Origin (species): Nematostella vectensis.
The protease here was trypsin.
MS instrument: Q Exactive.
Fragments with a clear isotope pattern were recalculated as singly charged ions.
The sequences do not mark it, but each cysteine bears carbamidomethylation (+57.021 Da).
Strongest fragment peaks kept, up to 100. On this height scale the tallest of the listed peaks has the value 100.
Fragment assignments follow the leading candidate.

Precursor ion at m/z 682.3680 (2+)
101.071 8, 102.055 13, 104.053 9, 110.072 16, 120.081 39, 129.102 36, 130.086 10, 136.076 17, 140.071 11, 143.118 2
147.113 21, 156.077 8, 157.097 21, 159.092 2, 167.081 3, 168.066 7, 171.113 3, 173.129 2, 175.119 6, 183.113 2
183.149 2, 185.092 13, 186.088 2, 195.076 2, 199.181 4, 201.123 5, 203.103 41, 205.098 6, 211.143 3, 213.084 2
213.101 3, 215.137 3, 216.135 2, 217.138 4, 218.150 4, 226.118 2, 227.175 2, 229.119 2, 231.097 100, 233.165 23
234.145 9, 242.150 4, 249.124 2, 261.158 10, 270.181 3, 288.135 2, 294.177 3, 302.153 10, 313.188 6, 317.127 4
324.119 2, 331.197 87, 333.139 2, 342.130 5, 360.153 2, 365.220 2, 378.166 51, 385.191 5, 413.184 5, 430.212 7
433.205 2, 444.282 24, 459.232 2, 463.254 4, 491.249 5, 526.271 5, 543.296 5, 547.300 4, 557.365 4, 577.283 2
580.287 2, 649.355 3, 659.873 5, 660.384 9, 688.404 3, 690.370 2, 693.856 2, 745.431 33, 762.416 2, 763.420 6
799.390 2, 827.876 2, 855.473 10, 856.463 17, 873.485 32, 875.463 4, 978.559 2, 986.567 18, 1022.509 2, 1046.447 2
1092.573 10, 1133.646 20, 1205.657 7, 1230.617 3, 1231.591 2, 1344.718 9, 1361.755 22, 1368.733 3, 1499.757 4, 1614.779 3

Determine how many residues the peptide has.
12 residues.

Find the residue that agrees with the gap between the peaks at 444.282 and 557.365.
The interval measures 113.083 and matches leucine or isoleucine (L/I), residue mass 113.084.

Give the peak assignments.
147.113: y1 +K, 234.145: y2 +S, 331.197: y3 +P, 444.282: y4 +L, 557.365: y5 +I, 688.404: y6 +M, 745.431: y7 +G, 873.485: y8 +Q, 986.567: y9 +I, 1133.646: y10 +F, 231.097: b2 +TE, 378.166: b3 +F, 491.249: b4 +I, 129.102: y1-H2O, 130.086: y1-NH3, 216.135: y2-H2O, 313.188: y3-H2O, 855.473: y8-H2O, 856.463: y8-NH3, 213.084: b2-H2O, 360.153: b3-H2O, 203.103: a2, 463.254: a4, 157.097: internal-PS-CO, 167.081: internal-PS-H2O, 183.149: internal-LP-CO, 185.092: internal-PS, 186.088: internal-QG, 199.181: internal-IL-CO, 211.143: internal-LP, 227.175: internal-IL, 233.165: internal-FI-CO, 242.150: internal-IQ, 261.158: internal-FI, 302.153: internal-GMI, 317.127: internal-QGM, 430.212: internal-IQGM, 101.071: immonium Q, 102.055: immonium E, 104.053: immonium M, 120.081: immonium F

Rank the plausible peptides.
* TEFIQGMILPSK (confident)

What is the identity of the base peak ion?
m/z 231.097 corresponds to b2, i.e. the first 2 residues (TE), charge 1+.